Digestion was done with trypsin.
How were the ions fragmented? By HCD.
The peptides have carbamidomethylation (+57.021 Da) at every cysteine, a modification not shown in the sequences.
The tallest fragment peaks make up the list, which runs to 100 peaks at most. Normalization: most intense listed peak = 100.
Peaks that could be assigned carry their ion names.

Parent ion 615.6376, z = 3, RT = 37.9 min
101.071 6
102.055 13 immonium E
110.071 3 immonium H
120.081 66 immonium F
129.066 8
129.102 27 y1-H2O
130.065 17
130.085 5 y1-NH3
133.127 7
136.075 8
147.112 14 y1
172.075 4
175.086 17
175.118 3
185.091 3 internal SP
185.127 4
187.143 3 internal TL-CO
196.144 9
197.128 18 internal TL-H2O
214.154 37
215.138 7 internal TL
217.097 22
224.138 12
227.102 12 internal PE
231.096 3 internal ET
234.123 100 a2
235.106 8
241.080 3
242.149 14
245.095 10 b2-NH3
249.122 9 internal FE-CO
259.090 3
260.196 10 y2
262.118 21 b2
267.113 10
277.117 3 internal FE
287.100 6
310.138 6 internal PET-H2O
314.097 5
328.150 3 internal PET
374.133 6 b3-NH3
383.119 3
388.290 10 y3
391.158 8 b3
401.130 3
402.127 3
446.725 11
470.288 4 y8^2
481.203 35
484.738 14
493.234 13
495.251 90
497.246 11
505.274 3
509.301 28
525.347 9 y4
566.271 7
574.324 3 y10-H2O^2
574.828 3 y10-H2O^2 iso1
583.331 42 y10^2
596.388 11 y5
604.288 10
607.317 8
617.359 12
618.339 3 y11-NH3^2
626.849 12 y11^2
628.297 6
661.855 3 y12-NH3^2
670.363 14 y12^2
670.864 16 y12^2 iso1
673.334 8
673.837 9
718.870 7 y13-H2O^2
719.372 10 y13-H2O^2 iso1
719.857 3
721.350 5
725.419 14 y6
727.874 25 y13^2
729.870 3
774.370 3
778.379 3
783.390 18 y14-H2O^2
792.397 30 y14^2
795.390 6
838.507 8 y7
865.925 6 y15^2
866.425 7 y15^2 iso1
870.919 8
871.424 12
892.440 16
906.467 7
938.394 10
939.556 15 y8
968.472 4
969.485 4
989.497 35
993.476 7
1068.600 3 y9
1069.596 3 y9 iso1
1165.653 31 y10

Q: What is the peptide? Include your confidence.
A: NFEDSSPETLEAHKIK [firm]